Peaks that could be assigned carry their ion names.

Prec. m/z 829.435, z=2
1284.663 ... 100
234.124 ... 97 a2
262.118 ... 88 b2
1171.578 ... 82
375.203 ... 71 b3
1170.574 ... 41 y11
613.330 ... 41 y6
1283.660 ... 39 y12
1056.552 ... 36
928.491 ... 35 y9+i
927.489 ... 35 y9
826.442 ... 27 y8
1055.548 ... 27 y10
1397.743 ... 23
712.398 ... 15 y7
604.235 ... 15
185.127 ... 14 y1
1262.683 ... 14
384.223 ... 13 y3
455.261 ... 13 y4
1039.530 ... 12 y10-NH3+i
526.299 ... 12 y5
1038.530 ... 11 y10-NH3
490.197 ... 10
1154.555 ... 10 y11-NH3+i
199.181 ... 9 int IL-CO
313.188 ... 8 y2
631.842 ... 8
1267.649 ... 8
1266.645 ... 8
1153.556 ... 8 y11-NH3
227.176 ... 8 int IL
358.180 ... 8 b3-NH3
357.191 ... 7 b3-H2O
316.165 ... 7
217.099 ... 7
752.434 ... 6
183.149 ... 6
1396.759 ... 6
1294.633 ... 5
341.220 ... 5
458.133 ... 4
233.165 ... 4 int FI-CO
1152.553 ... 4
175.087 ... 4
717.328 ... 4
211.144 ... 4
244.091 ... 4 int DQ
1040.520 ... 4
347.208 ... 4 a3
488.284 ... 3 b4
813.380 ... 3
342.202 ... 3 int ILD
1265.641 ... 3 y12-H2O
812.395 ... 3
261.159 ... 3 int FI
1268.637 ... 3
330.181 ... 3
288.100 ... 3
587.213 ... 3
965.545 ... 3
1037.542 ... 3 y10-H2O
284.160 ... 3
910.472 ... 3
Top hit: NFILDQTNVSAAAQR[Label:13C(6)15N(4)], 99%
Modifications: a heavy SILAC label on R15 | Share of listed intensity explained: 63% | Bond coverage: 13 of 14 | Organism: Homo sapiens

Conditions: Sampled organism(s): Homo sapiens. The sample: strain: HAP1; material: cells; dose: 5 µM; time: 4 hours; extract: diGly (ubiquitin remnant) peptide enrichment. The digestion used trypsin. Instrument: Q Exactive Plus, HCD.